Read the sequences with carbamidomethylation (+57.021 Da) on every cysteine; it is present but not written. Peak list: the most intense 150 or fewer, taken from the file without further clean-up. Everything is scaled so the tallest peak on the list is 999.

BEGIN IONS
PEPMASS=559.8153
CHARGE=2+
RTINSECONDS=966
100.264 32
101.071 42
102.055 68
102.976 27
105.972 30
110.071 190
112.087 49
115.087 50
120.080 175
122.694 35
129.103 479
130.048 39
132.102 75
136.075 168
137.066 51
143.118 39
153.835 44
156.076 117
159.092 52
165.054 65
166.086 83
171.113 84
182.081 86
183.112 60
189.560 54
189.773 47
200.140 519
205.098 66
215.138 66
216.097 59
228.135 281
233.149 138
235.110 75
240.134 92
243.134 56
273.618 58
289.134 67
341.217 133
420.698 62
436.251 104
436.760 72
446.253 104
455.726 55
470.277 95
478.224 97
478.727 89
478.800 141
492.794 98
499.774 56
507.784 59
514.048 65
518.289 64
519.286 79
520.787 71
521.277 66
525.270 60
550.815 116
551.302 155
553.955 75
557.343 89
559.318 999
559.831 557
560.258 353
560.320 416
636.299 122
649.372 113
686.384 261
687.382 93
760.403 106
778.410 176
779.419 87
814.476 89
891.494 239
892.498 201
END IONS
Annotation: imm(E) (102.055), y1 (132.102), a2 (200.140), y2-H2O (215.138), b2 (228.135), y2 (233.149), b3 (341.217), y7^2 (446.253), y4 (521.277), p-H2O^2 (550.815), p-NH3^2 (551.302), y5 (649.372), y6-H2O (760.403), y6 (778.410), y6 isotope (779.419), y7 (891.494), y7 isotope (892.498)
Suggested sequence: NLLEKCKTL
Confidence in the match: almost certain
Mods: only the fixed ones | Calculated monoisotopic mass: 1117.6165 Da | Protein's organism: Homo sapiens | Peptide ends: one end was not made by the enzyme | Order not shown by the fragments: N1-L2, C6-K7

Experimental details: Sample from Homo sapiens. Recorded for this sample: material: sperm; extract: acid-extracted protamines, gel bands of protamine 1 and 2. Digest: chymotrypsin. Acquisition was done on Orbitrap Fusion Lumos.